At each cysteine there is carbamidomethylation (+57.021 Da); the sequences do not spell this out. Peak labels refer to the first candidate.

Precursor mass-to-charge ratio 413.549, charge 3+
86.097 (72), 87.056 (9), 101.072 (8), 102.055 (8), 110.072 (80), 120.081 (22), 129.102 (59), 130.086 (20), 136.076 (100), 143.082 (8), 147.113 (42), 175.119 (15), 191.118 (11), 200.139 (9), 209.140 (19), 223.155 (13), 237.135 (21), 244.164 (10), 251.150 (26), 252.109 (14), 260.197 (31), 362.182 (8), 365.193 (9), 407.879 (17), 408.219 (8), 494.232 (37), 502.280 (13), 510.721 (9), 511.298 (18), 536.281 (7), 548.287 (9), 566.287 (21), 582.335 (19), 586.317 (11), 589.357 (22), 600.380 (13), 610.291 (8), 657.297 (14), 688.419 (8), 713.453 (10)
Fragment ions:
imm(Y): 136.08
imm(H): 110.07
imm(L/I): 86.10
y(1)-H2O: 129.10
y(1): 147.11
b(4): 494.23
y(2): 260.20
b(2): 251.15
y(1)-NH3: 130.09
y(5): 582.34
y(4): 511.30
b(5): 657.30
int(NH): 252.11
a(2): 223.16
imm(N): 87.06
int(NHL): 365.19
imm(E): 102.06
b(3)-H2O: 362.18
Likeliest peptide: HLENYANHLK
Certainty: very strong, 99%
Runners-up: none
Mods: none
Calculated monoisotopic mass: 1237.6204 Da
Bonds covered: 6 of 9
From protein: Zinc finger and BTB domain-containing protein 26 (ZBTB26, Q9HCK0)
Position in protein: 284-293
Species: Homo sapiens
Observed mass: 1237.625 Da

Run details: Taxon: Homo sapiens. Conditions of this sample: strain: U2OS; treatment: hydroxyurea; time: 2 h; extract: His10-SUMO-2 conjugate purification (denaturing). The peptides result from digestion with trypsin. Fragmentation method: HCD.